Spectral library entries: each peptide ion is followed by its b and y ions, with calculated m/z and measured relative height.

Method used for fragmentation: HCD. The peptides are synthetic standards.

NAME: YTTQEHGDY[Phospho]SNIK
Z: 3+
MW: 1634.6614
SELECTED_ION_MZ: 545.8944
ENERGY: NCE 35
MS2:
mz[147.1128]=70.0 <y1>
mz[260.1969]=26.0 <y2>
mz[265.1183]=24.0 <b2>
mz[374.2398]=4.0 <y3>
mz[438.6786]=3.0 <y7 2+>
mz[461.2718]=10.0 <y4>
mz[507.2080]=61.0 <y8 2+>
mz[571.7293]=15.0 <y9 2+>
mz[635.7586]=3.0 <y10 2+>
mz[686.2825]=62.0 <y11 2+>
mz[704.3015]=34.0 <y5>
mz[736.8063]=37.0 <y12 2+>
mz[819.3284]=14.0 <y6>
mz[876.3499]=100.0 <y7>
mz[1013.4088]=48.0 <y8>
mz[1142.4514]=9.0 <y9>

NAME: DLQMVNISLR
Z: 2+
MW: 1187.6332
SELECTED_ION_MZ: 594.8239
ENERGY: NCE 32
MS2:
mz[175.1190]=8.0 <y1>
mz[229.1183]=29.0 <b2>
mz[288.2030]=5.0 <y2>
mz[357.1768]=36.0 <b3>
mz[375.2350]=25.0 <y3>
mz[480.7684]=2.0 <y8 2+>
mz[488.2173]=9.0 <b4>
mz[488.3191]=12.0 <y4>
mz[587.2858]=2.0 <b5>
mz[602.3621]=63.0 <y5>
mz[701.4304]=73.0 <y6>
mz[832.4709]=100.0 <y7>
mz[960.5295]=41.0 <y8>

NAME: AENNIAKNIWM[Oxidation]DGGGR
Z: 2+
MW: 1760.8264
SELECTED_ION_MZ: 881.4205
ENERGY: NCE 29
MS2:
mz[175.1190]=12.5 <y1>
mz[346.1833]=100.0 <y4>
mz[429.1729]=75.0 <b4>
mz[461.2103]=12.5 <y5>
mz[542.2569]=50.0 <b5>
mz[608.2457]=12.5 <y6>
mz[613.2940]=12.5 <b6>
mz[724.3592]=12.5 <y13 2+>
mz[781.3806]=37.5 <y14 2+>
mz[794.3250]=50.0 <y7>
mz[907.4091]=25.0 <y8>
mz[968.5160]=25.0 <b9>
mz[1021.4520]=62.5 <y9>
mz[1149.5470]=37.5 <y10>
mz[1220.5841]=87.5 <y11>

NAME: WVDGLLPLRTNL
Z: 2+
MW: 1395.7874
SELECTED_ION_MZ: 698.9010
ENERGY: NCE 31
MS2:
mz[286.1550]=17.0 <b2>
mz[357.2189]=3.0 <y6 2+>
mz[401.1819]=6.0 <b3>
mz[458.2034]=5.0 <b4>
mz[503.2936]=4.0 <y4>
mz[571.2875]=9.0 <b5>
mz[616.3777]=2.0 <y5>
mz[684.3715]=6.0 <b6>
mz[713.4304]=100.0 <y6>
mz[826.5145]=44.0 <y7>
mz[939.5986]=6.0 <y8>
mz[996.6201]=23.0 <y9>
mz[1050.6095]=1.0 <b9>
mz[1111.6470]=73.0 <y10>
mz[1210.7155]=9.0 <y11>

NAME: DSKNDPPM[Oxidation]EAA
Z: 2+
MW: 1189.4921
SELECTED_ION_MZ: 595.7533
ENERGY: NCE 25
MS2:
mz[161.0921]=17.0 <y2>
mz[203.0663]=7.0 <b2>
mz[290.1347]=7.0 <y3>
mz[331.1612]=4.0 <b3>
mz[377.6719]=6.0 <b7 2+>
mz[437.1701]=4.0 <y4>
mz[445.2041]=8.0 <b4>
mz[451.1896]=21.0 <b8 2+>
mz[494.7238]=2.0 <y9 2+>
mz[515.7109]=68.0 <b9 2+>
mz[534.2228]=26.0 <y5>
mz[538.2399]=3.0 <y10 2+>
mz[551.2295]=62.0 <b10 2+>
mz[560.2311]=100.0 <b5>
mz[631.2756]=83.0 <y6>
mz[657.2839]=16.0 <b6>
mz[746.3026]=3.0 <y7>
mz[754.3366]=6.0 <b7>
mz[860.3455]=3.0 <y8>
mz[901.3720]=24.0 <b8>
mz[988.4404]=8.0 <y9>
mz[1030.4146]=23.0 <b9>
mz[1101.4517]=2.0 <b10>

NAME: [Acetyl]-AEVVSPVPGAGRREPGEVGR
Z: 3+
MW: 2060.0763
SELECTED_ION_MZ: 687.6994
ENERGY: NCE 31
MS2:
mz[175.1190]=7.0 <y1>
mz[243.0975]=74.0 <b2>
mz[331.2088]=10.0 <y3>
mz[342.1660]=86.0 <b3>
mz[441.2344]=19.0 <b4>
mz[528.2664]=5.0 <b5>
mz[614.3256]=22.0 <y6>
mz[659.8649]=3.0 <b13 2+>
mz[669.3553]=23.0 <y13 2+>
mz[718.8895]=3.0 <y14 2+>
mz[724.3876]=11.0 <b7>
mz[743.3682]=3.0 <y7>
mz[767.4158]=62.0 <y15 2+>
mz[810.9319]=100.0 <y16 2+>
mz[860.4661]=72.0 <y17 2+>
mz[865.9446]=4.0 <b17 2+>
mz[910.0003]=15.0 <y18 2+>
mz[943.9896]=4.0 <b19 2+>

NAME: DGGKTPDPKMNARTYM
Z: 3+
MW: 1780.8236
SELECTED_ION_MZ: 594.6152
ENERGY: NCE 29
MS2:
mz[150.0583]=1.0 <y1>
mz[358.1721]=5.0 <b4>
mz[459.2198]=9.0 <b5>
mz[507.7466]=5.0 <y8 2+>
mz[556.2725]=100.0 <b6>
mz[641.3076]=1.0 <y5>
mz[662.3129]=2.0 <y11 2+>
mz[671.2995]=35.0 <b7>
mz[712.8367]=4.0 <y12 2+>
mz[755.3505]=5.0 <y6>
mz[886.3910]=12.0 <y7>

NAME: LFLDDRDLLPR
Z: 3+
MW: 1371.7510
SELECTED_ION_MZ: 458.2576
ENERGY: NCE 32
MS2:
mz[175.1190]=6.0 <y1>
mz[261.1598]=9.0 <b2>
mz[272.1717]=8.0 <y2>
mz[385.2376]=22.0 <y6 2+>
mz[442.7511]=77.0 <y7 2+>
mz[498.3398]=13.0 <y4>
mz[500.2645]=23.0 <y8 2+>
mz[556.8066]=100.0 <y9 2+>
mz[613.3668]=5.0 <y5>
mz[630.3408]=88.0 <y10 2+>
mz[875.4258]=1.0 <b7>
mz[988.5098]=4.0 <b8>

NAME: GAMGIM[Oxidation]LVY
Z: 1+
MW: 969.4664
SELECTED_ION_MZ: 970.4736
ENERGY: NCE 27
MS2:
mz[260.1064]=5.0 <b3>
mz[281.1496]=7.0 <y2>
mz[317.1278]=37.0 <b4>
mz[430.2119]=29.0 <b5>
mz[541.2690]=44.0 <y4>
mz[577.2473]=86.0 <b6>
mz[654.3531]=3.0 <y5>
mz[690.3314]=100.0 <b7>
mz[789.3997]=80.0 <b8>
mz[842.4150]=12.0 <y7>

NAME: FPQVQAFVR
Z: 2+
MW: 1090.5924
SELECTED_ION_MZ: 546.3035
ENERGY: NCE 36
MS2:
mz[175.1190]=20.0 <y1>
mz[245.1284]=10.0 <b2>
mz[274.1874]=6.0 <y2>
mz[373.1870]=8.0 <b3>
mz[421.2558]=13.0 <y3>
mz[472.2554]=3.0 <b4>
mz[472.7693]=32.0 <y8 2+>
mz[492.2929]=27.0 <y4>
mz[620.3515]=63.0 <y5>
mz[671.3511]=2.0 <b6>
mz[719.4199]=100.0 <y6>
mz[847.4785]=81.0 <y7>
mz[944.5312]=19.0 <y8>

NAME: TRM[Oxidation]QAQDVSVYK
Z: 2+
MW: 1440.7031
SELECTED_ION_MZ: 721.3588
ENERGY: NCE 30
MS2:
mz[147.1128]=35.3 <y1>
mz[310.1761]=100.0 <y2>
mz[409.2445]=11.8 <y3>
mz[424.1900]=11.8 <b7 2+>
mz[473.7242]=11.8 <b8 2+>
mz[496.2766]=23.5 <y4>
mz[517.2402]=11.8 <b9 2+>
mz[595.3450]=41.2 <y5>
mz[732.3458]=11.8 <b6>
mz[847.3727]=35.3 <b7>
mz[946.4411]=11.8 <b8>
mz[1033.4731]=17.7 <b9>
mz[1132.5415]=52.9 <b10>
mz[1295.6049]=17.7 <b11>

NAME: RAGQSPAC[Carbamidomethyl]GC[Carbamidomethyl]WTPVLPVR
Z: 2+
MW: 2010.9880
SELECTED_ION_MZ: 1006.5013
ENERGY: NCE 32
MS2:
mz[175.1190]=100.0 <y1>
mz[371.2401]=44.4 <y3>
mz[484.3242]=16.7 <y4>
mz[500.2576]=25.9 <b5>
mz[523.2188]=11.1 <b10 2+>
mz[666.7822]=24.1 <b12 2+>
mz[680.4454]=44.4 <y6>
mz[715.3086]=18.5 <b13 2+>
mz[756.8762]=9.3 <y13 2+>
mz[764.8428]=11.1 <b14 2+>
mz[781.4930]=11.1 <y7>
mz[800.3922]=11.1 <y14 2+>
mz[828.3781]=11.1 <b8>
mz[967.5724]=11.1 <y8>
mz[1045.4302]=18.5 <b10>
mz[1184.6245]=13.0 <y10>
mz[1231.5095]=13.0 <b11>
mz[1332.5573]=50.0 <b12>
mz[1344.6552]=11.1 <y11>
mz[1512.7450]=46.3 <y13>
mz[1528.6783]=27.8 <b14>
mz[1599.7770]=16.7 <y14>
mz[1641.7625]=48.1 <b15>
mz[1784.8571]=13.0 <y16>
mz[1837.8837]=29.6 <b17>
mz[1855.8942]=22.2 <y17>